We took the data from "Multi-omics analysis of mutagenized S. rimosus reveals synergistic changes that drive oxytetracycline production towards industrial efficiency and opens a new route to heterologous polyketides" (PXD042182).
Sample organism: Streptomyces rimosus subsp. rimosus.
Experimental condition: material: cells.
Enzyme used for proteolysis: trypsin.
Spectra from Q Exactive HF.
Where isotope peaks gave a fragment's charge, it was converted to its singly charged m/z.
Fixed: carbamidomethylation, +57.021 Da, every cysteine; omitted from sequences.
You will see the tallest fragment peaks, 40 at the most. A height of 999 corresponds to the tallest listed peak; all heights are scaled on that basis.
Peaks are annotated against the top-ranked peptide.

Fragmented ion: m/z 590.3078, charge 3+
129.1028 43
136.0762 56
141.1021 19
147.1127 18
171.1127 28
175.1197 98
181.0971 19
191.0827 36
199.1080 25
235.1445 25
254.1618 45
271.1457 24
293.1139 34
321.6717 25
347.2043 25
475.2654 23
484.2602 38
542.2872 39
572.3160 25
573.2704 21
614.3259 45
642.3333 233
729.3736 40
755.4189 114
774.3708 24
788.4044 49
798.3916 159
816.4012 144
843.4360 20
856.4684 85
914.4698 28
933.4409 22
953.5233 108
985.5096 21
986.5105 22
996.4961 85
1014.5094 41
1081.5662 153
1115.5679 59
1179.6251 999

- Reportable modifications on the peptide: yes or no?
  None to report.

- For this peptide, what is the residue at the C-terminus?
  R, that is, arginine.

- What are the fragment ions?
  136.0762 (Y immonium), 171.1127 (internal-PT-28), 175.1197 (y1), 181.0971 (internal-PT-18), 199.1080 (internal-PT), 254.1618 (b2), 271.1457 (y5^2), 321.6717 (y6^2), 347.2043 (y3), 484.2602 (y4), 642.3333 (y6), 729.3736 (b7), 755.4189 (y7), 788.4044 (a8), 798.3916 (b8-18), 816.4012 (b8), 856.4684 (y8), 953.5233 (y9), 986.5105 (a10), 996.4961 (b10-18), 1014.5094 (b10)

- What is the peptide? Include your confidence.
  PRPYGTGSPTLTGHTAR
Estimated confidence: 0.99